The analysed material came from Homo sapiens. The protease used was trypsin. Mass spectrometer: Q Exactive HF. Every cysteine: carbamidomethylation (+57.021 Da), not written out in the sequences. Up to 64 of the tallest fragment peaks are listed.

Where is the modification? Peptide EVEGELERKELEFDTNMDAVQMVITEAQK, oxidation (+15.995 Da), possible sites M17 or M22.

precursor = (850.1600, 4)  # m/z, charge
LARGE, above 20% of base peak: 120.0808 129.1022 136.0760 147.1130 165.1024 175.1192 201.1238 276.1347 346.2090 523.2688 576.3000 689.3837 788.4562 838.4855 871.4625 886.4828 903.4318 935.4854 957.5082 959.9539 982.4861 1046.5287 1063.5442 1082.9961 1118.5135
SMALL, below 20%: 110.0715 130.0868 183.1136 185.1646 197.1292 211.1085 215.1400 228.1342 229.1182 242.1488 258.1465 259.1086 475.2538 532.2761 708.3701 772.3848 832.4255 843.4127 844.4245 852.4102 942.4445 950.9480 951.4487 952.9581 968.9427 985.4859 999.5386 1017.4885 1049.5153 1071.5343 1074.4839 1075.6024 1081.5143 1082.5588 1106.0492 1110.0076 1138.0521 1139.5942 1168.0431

y8 at 935.4854, b18^2 at 1082.9961 and b19^2 at 1118.5135 can be matched with the modification on M22, but not with it on M17. Modification site M22, peptide EVEGELERKELEFDTNMDAVQM(ox)VITEAQK.

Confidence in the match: 99%
Peak identities: F immonium = 120.0808; y6 = 689.3837; b18^2 = 1082.9961; y5 = 576.3000; b19^2 = 1118.5135; y7 = 788.4562; y8 = 935.4854; a2 = 201.1238; y1-H2O = 129.1022; b16^2 = 959.9539; y1 = 147.1130; y9 = 1063.5442; y3 = 346.2090; y9-NH3 = 1046.5287; y9-H2O^2 = 523.2688; b20^2 = 1168.0431; b19-NH3^2 = 1110.0076; b16-NH3^2 = 951.4487; b2 = 229.1182; internal VQ = 228.1342; b18-NH3^2 = 1074.4839; b14-H2O^2 = 843.4127; y4 = 475.2538; b8 = 942.4445; y1-NH3 = 130.0868; b16-H2O^2 = 950.9480; b14^2 = 852.4102; internal IT-H2O = 197.1292; y2-NH3 = 258.1465; internal IT = 215.1400; b2-H2O = 211.1085; y9^2 = 532.2761